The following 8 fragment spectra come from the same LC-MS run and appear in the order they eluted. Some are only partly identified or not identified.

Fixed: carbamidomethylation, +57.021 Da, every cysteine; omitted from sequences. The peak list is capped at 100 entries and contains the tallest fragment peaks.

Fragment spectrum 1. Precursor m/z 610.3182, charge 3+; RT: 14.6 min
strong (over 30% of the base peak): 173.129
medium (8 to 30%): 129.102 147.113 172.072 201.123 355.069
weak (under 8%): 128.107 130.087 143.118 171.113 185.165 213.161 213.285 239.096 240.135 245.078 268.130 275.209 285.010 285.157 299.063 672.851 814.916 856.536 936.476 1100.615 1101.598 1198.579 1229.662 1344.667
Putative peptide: SLNGIDEEN[Deamidated]NRPTLKK, likely; else SLNGIDEENN[Deamidated]RPTLKK, long shot
The doubt is over which residue is modified.
Source protein: 30S ribosomal protein S9 (rpsI, A0ACD4B938)
Protein positions: 116-131
Neutral mass: 1827.933 Da
Fragment annotation for the first candidate:
mz,ion
129.102,y1-18
130.087,y1-17
143.118,int GI-28
147.113,y1
171.113,int GI
172.072,int NG
173.129,a2
201.123,b2
245.078,int DE
275.209,y2
285.157,int LNG
672.851,y11^2
814.916,y14^2
856.536,y7
1100.615,y9
1229.662,y10
1344.667,y11

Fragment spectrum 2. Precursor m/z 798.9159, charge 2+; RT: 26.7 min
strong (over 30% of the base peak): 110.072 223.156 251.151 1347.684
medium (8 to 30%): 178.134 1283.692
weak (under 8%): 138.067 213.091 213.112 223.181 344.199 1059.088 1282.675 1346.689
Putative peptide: HIAATAAAIDLPEM[Oxidation]R as its M+1 isotope, toss-up
Neutral mass: 1595.817 Da (M+1 peak)
Fragment annotation:
mz,ion
110.072,imm H
223.156,a2
251.151,b2

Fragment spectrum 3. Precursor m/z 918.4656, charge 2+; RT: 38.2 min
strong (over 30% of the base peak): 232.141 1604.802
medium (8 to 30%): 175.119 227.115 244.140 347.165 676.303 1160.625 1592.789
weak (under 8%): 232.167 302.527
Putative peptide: SRPYGDSVVTGVGTIN[Deamidated]GR, very likely
Matched intensity: 95%
Neutral mass: 1834.917 Da
Fragment annotation:
mz,ion
175.119,y1
227.115,b2-17
232.141,y2
244.140,b2
347.165,y3
676.303,b6
1160.625,y12
1592.789,y16
1604.802,b16

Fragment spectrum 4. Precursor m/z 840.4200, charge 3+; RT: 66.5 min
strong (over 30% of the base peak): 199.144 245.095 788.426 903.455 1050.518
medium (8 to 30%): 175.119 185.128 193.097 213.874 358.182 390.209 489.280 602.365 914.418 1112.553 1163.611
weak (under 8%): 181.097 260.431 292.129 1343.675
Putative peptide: VVIGEGEKDNAPM[Oxidation]LFN[Deamidated]GEIVGTGR, very likely
Matched intensity: 86%
Neutral mass: 2518.238 Da
Fragment annotation:
mz,ion
175.119,y1
199.144,b2
245.095,int PM[Oxidation]
390.209,y4
489.280,y5
602.365,y6
788.426,y8
903.455,y9
1050.518,y10
1112.553,b11
1163.611,y11

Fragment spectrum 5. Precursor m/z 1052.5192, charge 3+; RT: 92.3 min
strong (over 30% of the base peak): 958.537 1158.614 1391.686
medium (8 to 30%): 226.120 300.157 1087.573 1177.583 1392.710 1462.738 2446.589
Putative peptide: DALMEEPQPATPMQATATIAEPVAGSIATSR as its M+1 isotope, toss-up
Neutral mass: 3154.536 Da (M+1 peak)
Fragment annotation:
mz,ion
226.120,int PQ
300.157,b3
958.537,y10
1087.573,y11
1158.614,y12

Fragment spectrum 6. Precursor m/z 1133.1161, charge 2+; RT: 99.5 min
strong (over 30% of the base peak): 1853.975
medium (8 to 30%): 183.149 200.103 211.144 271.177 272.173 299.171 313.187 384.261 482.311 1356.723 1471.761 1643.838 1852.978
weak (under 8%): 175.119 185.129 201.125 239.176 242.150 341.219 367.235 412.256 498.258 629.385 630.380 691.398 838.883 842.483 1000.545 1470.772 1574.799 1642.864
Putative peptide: IAAGVPITADQ[Deamidated]QVEEIFPLPR, toss-up; else IAAGVPITADQQ[Deamidated]VEEIFPLPR, toss-up
The doubt is over which residue is modified.
Neutral mass: 2264.218 Da
Fragment annotation for the first candidate:
mz,ion
175.119,y1
183.149,int PI-28
185.129,b2
200.103,int AAG
211.144,int PI
272.173,y2
299.171,int AAGV
313.187,b4
367.235,int GVPI
384.261,a5
412.256,b5
482.311,y4
498.258,int PITAD
629.385,y5
1000.545,y8
1356.723,y11
1471.761,y12
1643.838,y14
1853.975,y16

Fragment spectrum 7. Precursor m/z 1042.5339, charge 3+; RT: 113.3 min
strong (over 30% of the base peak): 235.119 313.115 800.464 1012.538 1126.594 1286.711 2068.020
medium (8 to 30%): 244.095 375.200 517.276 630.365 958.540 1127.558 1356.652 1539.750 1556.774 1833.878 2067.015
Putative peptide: GDASVGFVLLVPHYLAETENPDAVIAAAER as its M+1 isotope, toss-up; else GDASVGFVLLVPHYLAETEN[Deamidated]PDAVIAAAER, long shot
Either deamidation, or the instrument picked a heavier isotope.
Neutral mass: 3124.580 Da (M+1 peak)
Fragment annotation for the first candidate:
mz,ion
235.119,int PH
244.095,b3
313.115,b4-18
375.200,y3
517.276,y5
630.365,y6
800.464,y8
1012.538,y10
1126.594,y11
1356.652,y13
1539.750,y15-17
1556.774,y15
2067.015,y19
2068.020,y19 isotope

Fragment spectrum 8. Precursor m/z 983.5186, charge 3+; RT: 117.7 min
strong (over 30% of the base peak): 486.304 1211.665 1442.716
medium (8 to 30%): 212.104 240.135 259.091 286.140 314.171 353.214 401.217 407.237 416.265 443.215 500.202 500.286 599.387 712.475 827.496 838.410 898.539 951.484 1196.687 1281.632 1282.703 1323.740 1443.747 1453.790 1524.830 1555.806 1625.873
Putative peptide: ALEEPPEQTVWILCAPSEADLLPTIR, very likely
Matched intensity: 61%
Neutral mass: 2947.534 Da
Fragment annotation:
mz,ion
259.091,int EE
314.171,b3
443.215,b4
486.304,y4
500.202,int PSEAD
500.286,int TVWI
599.387,y5
712.475,y6
827.496,y7
898.539,y8
1211.665,y11
1282.703,y12
1442.716,y13
1555.806,y14

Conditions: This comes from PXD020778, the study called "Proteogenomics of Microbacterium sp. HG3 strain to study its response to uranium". Sample source (organism): Microbacterium sp. Sample details: strain: HG3. The proteins were cleaved with trypsin. What were the spectra measured on? Q Exactive HF.